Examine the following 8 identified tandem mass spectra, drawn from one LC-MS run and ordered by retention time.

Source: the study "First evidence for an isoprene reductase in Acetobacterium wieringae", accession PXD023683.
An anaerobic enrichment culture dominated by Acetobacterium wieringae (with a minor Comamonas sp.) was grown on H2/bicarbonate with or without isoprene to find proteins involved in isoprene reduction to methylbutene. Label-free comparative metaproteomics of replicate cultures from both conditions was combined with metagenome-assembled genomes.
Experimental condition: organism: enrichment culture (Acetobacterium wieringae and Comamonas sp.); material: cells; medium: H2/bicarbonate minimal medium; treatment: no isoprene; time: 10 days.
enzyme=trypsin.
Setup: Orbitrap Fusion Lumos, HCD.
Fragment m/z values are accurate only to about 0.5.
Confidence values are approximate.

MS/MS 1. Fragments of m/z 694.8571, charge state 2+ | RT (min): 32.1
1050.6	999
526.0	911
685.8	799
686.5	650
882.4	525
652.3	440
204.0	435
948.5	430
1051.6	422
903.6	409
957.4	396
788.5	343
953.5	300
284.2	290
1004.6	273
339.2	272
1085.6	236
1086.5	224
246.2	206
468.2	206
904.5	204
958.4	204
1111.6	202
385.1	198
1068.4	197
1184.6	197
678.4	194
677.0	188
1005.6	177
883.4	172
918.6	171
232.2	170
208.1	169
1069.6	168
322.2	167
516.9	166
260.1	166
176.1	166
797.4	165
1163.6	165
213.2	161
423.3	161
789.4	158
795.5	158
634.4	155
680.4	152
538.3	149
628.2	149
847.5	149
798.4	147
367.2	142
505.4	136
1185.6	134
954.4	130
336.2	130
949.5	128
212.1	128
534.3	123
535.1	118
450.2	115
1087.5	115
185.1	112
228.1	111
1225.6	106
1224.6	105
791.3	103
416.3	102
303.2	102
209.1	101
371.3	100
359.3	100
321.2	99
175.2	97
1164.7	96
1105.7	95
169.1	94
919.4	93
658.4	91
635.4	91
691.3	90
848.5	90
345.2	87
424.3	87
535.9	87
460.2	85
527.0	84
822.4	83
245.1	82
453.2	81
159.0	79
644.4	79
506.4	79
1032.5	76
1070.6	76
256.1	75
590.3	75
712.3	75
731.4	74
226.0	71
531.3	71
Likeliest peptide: QPIPASDAADYLK (confidence 0.99)
Ions assigned:
m/z 208.1: b2-H2O
m/z 226.0: b2
m/z 260.1: y2
m/z 321.2: b3-H2O
m/z 322.2: b3-NH3
m/z 339.2: b3
m/z 423.3: y3
m/z 526.0: y10^2
m/z 538.3: y4
m/z 680.4: y6
m/z 685.8: precursor-H2O^2
m/z 691.3: b7-H2O
m/z 795.5: y7
m/z 882.4: y8
m/z 883.4: y8 M+1
m/z 948.5: b10-H2O
m/z 949.5: b10-H2O M+1
m/z 953.5: y9
m/z 954.4: y9 M+1
m/z 1032.5: y10-H2O
m/z 1050.6: y10
m/z 1051.6: y10 M+1
m/z 1111.6: b11-H2O
m/z 1163.6: y11
m/z 1164.7: y11 M+1
m/z 1224.6: b12-H2O
m/z 1225.6: b12-NH3

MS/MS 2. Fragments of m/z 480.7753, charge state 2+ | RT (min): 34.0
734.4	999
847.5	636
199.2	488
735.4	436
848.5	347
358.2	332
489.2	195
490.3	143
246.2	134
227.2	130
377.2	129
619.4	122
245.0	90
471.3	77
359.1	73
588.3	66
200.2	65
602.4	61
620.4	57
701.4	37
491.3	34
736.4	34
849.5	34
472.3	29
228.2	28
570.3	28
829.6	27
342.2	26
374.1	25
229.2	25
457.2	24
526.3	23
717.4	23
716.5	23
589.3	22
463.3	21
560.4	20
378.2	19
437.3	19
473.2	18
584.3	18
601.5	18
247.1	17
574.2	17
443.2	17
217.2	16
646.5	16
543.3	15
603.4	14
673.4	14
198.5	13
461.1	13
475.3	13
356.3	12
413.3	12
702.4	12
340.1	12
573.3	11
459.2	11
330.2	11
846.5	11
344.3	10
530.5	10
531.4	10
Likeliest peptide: ILDELMVK (confidence 0.99)
Ions assigned:
m/z 199.2: a2
m/z 227.2: b2
m/z 246.2: y2
m/z 342.2: b3
m/z 377.2: y3
m/z 378.2: y3 M+1
m/z 471.3: b4
m/z 472.3: b4 M+1
m/z 602.4: y5-NH3
m/z 603.4: y5-NH3 M+1
m/z 619.4: y5
m/z 620.4: y5 M+1
m/z 716.5: y6-H2O
m/z 717.4: y6-NH3
m/z 734.4: y6
m/z 735.4: y6 M+1
m/z 829.6: y7-H2O
m/z 847.5: y7
m/z 848.5: y7 M+1

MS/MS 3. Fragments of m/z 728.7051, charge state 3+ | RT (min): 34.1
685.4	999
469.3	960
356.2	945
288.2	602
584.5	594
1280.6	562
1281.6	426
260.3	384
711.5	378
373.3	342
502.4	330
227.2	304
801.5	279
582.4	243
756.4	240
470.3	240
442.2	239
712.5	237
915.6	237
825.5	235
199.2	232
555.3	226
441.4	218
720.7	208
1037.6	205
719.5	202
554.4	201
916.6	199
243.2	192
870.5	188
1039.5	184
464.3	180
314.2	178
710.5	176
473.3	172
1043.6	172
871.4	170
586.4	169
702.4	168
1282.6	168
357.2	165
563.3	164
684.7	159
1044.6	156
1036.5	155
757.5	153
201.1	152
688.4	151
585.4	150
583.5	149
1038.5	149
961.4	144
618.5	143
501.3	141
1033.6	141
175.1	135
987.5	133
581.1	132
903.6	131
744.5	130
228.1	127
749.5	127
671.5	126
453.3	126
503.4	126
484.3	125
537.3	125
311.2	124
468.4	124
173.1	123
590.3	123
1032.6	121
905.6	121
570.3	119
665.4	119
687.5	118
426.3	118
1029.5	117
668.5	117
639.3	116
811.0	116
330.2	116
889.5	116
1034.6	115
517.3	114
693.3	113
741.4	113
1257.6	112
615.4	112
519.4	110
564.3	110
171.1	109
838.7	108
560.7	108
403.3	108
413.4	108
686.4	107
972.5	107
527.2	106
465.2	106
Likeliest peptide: GNAETVVGAAEAAGANGGTIINAR (confidence 0.99)
Ions assigned:
m/z 175.1: y1
m/z 243.2: b3
m/z 473.3: y4 or b5
m/z 584.5: y13-H2O^2
m/z 586.4: y5
m/z 687.5: y6
m/z 693.3: y15^2
m/z 744.5: y7
m/z 749.5: b18^2
m/z 801.5: y8
m/z 870.5: b10
m/z 915.6: y9
m/z 1043.6: y11

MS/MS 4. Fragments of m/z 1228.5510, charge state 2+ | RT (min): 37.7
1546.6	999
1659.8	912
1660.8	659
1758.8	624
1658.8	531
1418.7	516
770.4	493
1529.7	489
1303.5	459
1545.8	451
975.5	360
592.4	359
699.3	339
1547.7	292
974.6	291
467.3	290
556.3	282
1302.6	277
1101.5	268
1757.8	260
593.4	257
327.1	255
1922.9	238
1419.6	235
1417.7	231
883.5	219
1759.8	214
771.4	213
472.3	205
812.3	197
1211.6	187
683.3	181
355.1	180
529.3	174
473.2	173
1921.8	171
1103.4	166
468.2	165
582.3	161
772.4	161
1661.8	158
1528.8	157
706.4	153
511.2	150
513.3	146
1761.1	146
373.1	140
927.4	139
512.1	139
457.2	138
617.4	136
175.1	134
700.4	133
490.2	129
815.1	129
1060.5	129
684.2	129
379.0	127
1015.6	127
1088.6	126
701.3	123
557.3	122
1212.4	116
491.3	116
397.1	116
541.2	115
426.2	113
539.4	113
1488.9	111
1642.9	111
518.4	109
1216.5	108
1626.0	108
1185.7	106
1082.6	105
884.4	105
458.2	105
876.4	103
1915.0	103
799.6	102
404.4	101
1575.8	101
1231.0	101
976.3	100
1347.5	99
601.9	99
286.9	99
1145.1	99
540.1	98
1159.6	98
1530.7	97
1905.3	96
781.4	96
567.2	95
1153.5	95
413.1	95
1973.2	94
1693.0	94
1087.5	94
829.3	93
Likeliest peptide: DGLSYYVIQDNSSMLSTDYER (confidence 0.99)
Ions assigned:
m/z 175.1: y1
m/z 467.3: y3
m/z 518.4: b5-H2O
m/z 582.3: y4
m/z 683.3: y5
m/z 699.3: b6
m/z 700.4: b6 M+1
m/z 770.4: y6
m/z 771.4: y6 M+1
m/z 883.5: y7
m/z 884.4: y7 M+1
m/z 1101.5: y9
m/z 1302.6: y11
m/z 1417.7: y12
m/z 1545.8: y13
m/z 1658.8: y14
m/z 1757.8: y15

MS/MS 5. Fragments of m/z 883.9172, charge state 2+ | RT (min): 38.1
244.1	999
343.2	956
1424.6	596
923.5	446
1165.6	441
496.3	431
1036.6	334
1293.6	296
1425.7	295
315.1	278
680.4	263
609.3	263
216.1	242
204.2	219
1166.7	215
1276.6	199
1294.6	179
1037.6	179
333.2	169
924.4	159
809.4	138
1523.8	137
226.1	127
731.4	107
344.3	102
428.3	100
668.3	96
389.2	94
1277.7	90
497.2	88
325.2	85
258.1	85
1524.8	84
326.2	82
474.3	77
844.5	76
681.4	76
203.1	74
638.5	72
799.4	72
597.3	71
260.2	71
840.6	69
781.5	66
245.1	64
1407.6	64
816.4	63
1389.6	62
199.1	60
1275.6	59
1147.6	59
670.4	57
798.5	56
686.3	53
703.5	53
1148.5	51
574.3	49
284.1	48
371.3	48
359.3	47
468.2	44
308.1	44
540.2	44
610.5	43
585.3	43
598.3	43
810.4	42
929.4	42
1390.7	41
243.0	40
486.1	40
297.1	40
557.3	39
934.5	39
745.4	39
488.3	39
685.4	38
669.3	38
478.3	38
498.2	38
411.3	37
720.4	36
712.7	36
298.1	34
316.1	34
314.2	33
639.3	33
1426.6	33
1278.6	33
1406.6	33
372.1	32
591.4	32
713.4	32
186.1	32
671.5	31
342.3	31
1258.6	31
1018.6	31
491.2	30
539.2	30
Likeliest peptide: NEVMQEINEALYEGK (confidence 0.99)
Ions assigned:
m/z 186.1: y2-H2O
m/z 204.2: y2
m/z 216.1: a2
m/z 226.1: b2-H2O
m/z 244.1: b2
m/z 315.1: a3 or y3-H2O
m/z 325.2: b3-H2O
m/z 333.2: y3
m/z 343.2: b3
m/z 474.3: b4
m/z 478.3: y4-H2O
m/z 496.3: y4
m/z 497.2: y4 M+1
m/z 574.3: a5
m/z 585.3: b5-NH3
m/z 591.4: y5-H2O
m/z 609.3: y5
m/z 610.5: y5 M+1
m/z 680.4: y6
m/z 681.4: y6 M+1
m/z 731.4: b6
m/z 809.4: y7
m/z 810.4: y7 M+1
m/z 816.4: a7
m/z 844.5: b7
m/z 923.5: y8
m/z 924.4: y8 M+1
m/z 1018.6: y9-H2O
m/z 1036.6: y9
m/z 1037.6: y9 M+1
m/z 1147.6: y10-H2O
m/z 1165.6: y10
m/z 1166.7: y10 M+1
m/z 1275.6: y11-H2O
m/z 1276.6: y11-NH3
m/z 1277.7: y11-NH3 M+1
m/z 1293.6: y11
m/z 1294.6: y11 M+1
m/z 1407.6: y12-NH3
m/z 1424.6: y12
m/z 1425.7: y12 M+1
m/z 1523.8: y13
m/z 1524.8: y13 M+1

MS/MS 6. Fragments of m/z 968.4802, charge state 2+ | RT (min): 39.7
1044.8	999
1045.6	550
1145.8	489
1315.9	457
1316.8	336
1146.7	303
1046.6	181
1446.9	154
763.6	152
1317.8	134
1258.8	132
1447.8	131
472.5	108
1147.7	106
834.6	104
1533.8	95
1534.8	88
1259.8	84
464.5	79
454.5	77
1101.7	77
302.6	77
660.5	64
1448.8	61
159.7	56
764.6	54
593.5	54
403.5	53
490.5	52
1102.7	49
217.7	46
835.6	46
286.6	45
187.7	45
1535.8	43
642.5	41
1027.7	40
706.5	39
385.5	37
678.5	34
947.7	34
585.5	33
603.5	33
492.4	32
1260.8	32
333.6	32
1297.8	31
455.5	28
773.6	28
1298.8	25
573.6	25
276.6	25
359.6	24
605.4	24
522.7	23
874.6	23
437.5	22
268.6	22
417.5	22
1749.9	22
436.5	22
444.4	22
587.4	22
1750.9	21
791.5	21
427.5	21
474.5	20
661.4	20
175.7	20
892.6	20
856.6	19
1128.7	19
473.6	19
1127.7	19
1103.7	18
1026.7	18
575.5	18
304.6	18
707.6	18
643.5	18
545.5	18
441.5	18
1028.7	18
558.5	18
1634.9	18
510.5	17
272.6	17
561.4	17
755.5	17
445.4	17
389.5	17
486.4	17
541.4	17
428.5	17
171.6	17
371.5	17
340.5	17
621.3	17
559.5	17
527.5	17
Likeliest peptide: SVDTSMGLTPLAGLEMGTR (confidence 0.99)
Ions assigned:
m/z 385.5: b4-H2O
m/z 403.5: b4
m/z 464.5: y4
m/z 472.5: b5-H2O
m/z 473.6: b5-H2O M+1
m/z 474.5: y9^2
m/z 490.5: b5
m/z 573.6: y11^2
m/z 603.5: b6-H2O
m/z 660.5: b7-H2O
m/z 661.4: b7-H2O M+1
m/z 678.5: b7
m/z 706.5: y6
m/z 707.6: y6 M+1
m/z 763.6: y7
m/z 764.6: y7 M+1
m/z 773.6: b8-H2O
m/z 791.5: b8
m/z 834.6: y8
m/z 835.6: y8 M+1
m/z 874.6: b9-H2O
m/z 892.6: b9
m/z 947.7: y9
m/z 1027.7: y10-NH3
m/z 1028.7: y10-NH3 M+1
m/z 1044.8: y10
m/z 1045.6: y10 M+1
m/z 1145.8: y11
m/z 1146.7: y11 M+1
m/z 1258.8: y12
m/z 1259.8: y12 M+1
m/z 1297.8: y13-H2O
m/z 1315.9: y13
m/z 1316.8: y13 M+1
m/z 1446.9: y14
m/z 1447.8: y14 M+1
m/z 1533.8: y15
m/z 1534.8: y15 M+1
m/z 1749.9: y17
m/z 1750.9: y17 M+1

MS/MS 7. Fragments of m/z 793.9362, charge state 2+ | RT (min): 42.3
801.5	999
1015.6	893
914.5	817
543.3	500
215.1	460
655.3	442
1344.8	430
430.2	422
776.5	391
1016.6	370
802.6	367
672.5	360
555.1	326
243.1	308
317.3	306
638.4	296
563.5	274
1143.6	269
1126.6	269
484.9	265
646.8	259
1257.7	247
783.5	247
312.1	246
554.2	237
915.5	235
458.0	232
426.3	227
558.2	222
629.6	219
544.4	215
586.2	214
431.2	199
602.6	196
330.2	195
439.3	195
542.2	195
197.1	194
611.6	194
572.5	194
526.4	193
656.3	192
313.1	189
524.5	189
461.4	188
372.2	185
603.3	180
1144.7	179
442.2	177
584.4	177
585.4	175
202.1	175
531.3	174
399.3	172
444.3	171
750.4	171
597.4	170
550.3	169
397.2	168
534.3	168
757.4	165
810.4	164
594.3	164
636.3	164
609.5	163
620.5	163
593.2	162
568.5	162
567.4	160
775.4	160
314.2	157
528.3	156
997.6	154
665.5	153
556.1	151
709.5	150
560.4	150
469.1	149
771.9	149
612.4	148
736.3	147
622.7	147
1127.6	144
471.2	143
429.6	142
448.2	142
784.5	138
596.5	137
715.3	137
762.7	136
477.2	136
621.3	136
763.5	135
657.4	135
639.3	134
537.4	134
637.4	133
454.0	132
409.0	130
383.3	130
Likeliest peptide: ELSNQTIEELLGIK (confidence 0.99)
Ions assigned:
m/z 215.1: a2
m/z 243.1: b2
m/z 312.1: b3-H2O
m/z 317.3: y3
m/z 330.2: b3
m/z 426.3: b4-H2O
m/z 430.2: y4
m/z 444.3: b4
m/z 543.3: y5
m/z 544.4: y5 M+1
m/z 554.2: b5-H2O
m/z 572.5: y10^2
m/z 655.3: b6-H2O
m/z 672.5: y6
m/z 783.5: y7-H2O
m/z 784.5: y7-H2O M+1
m/z 801.5: y7
m/z 802.6: y7 M+1
m/z 914.5: y8
m/z 915.5: y8 M+1
m/z 997.6: y9-H2O
m/z 1015.6: y9
m/z 1016.6: y9 M+1
m/z 1126.6: y10-NH3
m/z 1127.6: y10-NH3 M+1
m/z 1143.6: y10
m/z 1144.7: y10 M+1
m/z 1257.7: y11
m/z 1344.8: y12

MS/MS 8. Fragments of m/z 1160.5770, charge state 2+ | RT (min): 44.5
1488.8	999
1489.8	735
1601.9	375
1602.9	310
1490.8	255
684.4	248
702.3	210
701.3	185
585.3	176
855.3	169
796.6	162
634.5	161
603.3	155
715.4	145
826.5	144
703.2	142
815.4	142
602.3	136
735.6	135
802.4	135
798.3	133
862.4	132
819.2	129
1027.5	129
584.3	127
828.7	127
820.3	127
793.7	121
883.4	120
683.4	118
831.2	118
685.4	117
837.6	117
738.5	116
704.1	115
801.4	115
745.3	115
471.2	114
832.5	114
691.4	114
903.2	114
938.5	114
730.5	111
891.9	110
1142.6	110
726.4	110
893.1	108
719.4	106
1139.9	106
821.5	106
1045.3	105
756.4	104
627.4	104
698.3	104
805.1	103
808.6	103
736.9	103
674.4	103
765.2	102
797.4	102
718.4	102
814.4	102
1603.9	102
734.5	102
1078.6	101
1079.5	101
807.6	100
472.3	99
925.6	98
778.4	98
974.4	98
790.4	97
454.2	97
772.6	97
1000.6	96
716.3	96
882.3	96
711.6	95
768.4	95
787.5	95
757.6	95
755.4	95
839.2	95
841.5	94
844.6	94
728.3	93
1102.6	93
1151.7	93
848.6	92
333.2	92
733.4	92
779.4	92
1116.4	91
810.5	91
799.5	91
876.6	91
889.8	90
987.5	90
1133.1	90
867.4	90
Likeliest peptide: SNEGTMVLPEALTDEVTAMALK (confidence 0.90)
Ions assigned:
m/z 471.2: b5-H2O
m/z 602.3: b6-H2O
m/z 603.3: b6-NH3
m/z 634.5: y6
m/z 691.4: a7
m/z 701.3: b7-H2O
m/z 702.3: b7-NH3
m/z 719.4: b7
m/z 733.4: y7
m/z 814.4: b8-H2O
m/z 815.4: b8-NH3
m/z 832.5: b8
m/z 862.4: y8
m/z 1078.6: y10
m/z 1151.7: precursor-H2O^2
m/z 1488.8: y14
m/z 1489.8: y14 M+1
m/z 1601.9: y15
m/z 1602.9: y15 M+1